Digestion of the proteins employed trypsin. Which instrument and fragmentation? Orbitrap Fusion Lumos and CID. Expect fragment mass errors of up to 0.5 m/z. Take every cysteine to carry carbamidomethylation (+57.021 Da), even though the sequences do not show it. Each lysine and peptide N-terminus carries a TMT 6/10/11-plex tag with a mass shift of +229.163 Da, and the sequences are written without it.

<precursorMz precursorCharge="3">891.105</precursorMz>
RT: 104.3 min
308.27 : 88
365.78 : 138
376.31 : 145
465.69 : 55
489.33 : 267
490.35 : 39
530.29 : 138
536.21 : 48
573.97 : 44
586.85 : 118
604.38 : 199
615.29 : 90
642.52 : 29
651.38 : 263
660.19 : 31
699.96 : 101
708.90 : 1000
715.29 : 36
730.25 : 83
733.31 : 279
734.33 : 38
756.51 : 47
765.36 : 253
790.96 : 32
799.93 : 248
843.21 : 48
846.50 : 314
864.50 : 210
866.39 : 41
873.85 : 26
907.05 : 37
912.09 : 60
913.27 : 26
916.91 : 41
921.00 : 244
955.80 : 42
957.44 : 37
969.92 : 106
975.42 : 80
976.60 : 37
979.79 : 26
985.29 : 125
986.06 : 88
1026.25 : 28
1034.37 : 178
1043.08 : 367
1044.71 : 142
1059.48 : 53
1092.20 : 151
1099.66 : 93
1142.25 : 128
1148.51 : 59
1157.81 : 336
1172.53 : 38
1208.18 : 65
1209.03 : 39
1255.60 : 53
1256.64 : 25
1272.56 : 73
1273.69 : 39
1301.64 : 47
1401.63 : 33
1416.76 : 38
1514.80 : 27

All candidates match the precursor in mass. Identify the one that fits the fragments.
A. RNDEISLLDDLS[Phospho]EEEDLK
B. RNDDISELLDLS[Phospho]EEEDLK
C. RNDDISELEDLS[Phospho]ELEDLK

RNDDISELEDLS[Phospho]ELEDLK, labeled C. b and y ions that find a matching peak: 11 for A, 18 for B and 28 for C.

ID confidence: 0.99
Peaks accounted for:
308.27	b3 2+
365.78	b4 2+
376.31	y1
465.69	b6 2+
489.33	y2
490.35	y2 iso1
530.29	b7 2+
586.85	b8 2+
604.38	y3
615.29	b3
651.38	b9 2+
699.96	b10-H2O 2+
708.90	b10 2+
730.25	b4
733.31	y4
734.33	y4 iso1
756.51	b11-H2O 2+
765.36	b11 2+
799.93	b12-H3PO4 2+
846.50	y5
864.50	b13-H3PO4 2+
921.00	b14-H3PO4 2+
957.44	y6-H2O
969.92	b14 2+
975.42	y6
976.60	y6 iso1
985.29	b15-H3PO4 2+
1034.37	b15 2+
1043.08	b16-H3PO4 2+
1059.48	b7
1092.20	b16 2+
1099.66	b17-H3PO4 2+
1148.51	b17 2+
1157.81	y8-H3PO4
1172.53	b8
1255.60	y8
1256.64	y8 iso1
1301.64	b9
1401.63	y10-H3PO4
1416.76	b10
1514.80	y11-H3PO4